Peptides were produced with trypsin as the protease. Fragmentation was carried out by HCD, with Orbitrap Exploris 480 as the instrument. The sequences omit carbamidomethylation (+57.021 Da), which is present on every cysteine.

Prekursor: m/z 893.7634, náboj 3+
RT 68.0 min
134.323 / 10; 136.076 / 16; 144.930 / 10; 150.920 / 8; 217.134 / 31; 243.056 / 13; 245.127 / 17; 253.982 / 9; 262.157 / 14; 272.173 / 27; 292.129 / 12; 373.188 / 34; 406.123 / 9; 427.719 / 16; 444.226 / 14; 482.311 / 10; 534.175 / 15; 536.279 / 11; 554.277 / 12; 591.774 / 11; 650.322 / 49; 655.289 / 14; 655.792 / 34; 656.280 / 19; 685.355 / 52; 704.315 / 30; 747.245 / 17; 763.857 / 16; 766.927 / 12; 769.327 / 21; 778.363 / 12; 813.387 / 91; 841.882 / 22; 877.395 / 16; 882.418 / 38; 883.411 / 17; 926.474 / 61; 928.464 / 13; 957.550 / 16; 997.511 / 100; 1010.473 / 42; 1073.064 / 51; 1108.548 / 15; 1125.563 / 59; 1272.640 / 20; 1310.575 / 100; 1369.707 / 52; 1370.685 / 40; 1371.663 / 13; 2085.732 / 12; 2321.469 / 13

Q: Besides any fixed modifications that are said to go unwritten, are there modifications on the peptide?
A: Modifications to report: none.

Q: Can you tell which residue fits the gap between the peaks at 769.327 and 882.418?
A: Difference 113.091, in line with leucine or isoleucine (L/I) (residue mass 113.084).

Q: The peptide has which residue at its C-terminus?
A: Residue: arginine (R).

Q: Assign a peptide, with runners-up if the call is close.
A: PGFSHENIQGGGEPFQALYNYTPR
Reliability: firm

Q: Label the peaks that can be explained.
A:
immonium Y	136.076
internal PF-CO	217.134
internal PF	245.127
y2	272.173
internal GFS	292.129
internal PFQ	373.188
internal PFQA	444.226
y4	536.279
y9-H2O^2	554.277
y5	650.322
b6	655.289
b13^2	655.792
y11^2	685.355
b14^2	704.315
b7	769.327
y6	813.387
b16^2	841.882
b17^2	877.395
b8	882.418
y7	926.474
y8	997.511
b9	1010.473
y9-NH3	1108.548
y9	1125.563
y10	1272.640
b13	1310.575
y11	1369.707

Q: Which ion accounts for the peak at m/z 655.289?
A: m/z: 655.289 | Ion: b6 | Description: the first 6 residues (PGFSHE), charge 1+

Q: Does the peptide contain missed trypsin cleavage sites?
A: It has none.